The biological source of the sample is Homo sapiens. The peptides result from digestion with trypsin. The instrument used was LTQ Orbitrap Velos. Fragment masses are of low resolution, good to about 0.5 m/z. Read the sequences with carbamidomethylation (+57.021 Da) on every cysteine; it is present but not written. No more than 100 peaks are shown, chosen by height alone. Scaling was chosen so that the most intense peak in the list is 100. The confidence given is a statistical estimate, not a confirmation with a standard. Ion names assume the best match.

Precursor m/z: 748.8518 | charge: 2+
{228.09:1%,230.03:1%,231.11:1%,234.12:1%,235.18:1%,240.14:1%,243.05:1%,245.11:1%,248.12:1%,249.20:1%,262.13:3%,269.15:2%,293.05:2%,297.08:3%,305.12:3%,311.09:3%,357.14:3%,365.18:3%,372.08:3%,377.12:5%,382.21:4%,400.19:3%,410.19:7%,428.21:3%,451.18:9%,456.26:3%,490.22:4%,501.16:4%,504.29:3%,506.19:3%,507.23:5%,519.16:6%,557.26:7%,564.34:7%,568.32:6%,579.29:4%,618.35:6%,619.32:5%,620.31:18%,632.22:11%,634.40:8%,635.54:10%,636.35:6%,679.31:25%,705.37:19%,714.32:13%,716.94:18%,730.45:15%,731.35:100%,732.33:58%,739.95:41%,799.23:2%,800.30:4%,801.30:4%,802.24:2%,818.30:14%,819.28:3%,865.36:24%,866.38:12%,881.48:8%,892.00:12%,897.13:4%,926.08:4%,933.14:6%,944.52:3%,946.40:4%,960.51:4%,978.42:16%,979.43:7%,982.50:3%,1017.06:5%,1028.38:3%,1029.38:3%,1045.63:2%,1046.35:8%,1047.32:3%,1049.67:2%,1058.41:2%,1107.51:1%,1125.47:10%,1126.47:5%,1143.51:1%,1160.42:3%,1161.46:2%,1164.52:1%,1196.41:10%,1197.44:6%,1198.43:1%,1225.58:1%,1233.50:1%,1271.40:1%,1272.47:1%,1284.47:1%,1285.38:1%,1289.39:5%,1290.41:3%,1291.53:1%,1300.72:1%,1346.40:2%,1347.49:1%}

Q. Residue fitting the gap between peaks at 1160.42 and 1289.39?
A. The gap comes to 128.97. The residue that fits is glutamate (E), residue mass 129.04.

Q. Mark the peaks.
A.
- 451.18: y4
- 564.34: y5
- 679.31: y6
- 865.36: y7
- 978.42: y8
- 1125.47: y9
- 1196.41: y10
- 372.08: b4
- 519.16: b5
- 632.22: b6
- 818.30: b7
- 1046.35: b9
- 1160.42: b10
- 1289.39: b11
- 960.51: y8-H2O
- 501.16: b5-H2O
- 800.30: b7-H2O
- 1028.38: b9-H2O
- 739.95: parent-H2O^2+
- 819.28: b7 isotope
- 866.38: y7 isotope
- 979.43: y8 isotope
- 1047.32: b9 isotope
- 1126.47: y9 isotope
- 1161.46: b10 isotope
- 1197.44: y10 isotope
- 1290.41: b11 isotope

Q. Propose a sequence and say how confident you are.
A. DGQAM(ox)LWDLNEGK(+4) 0.99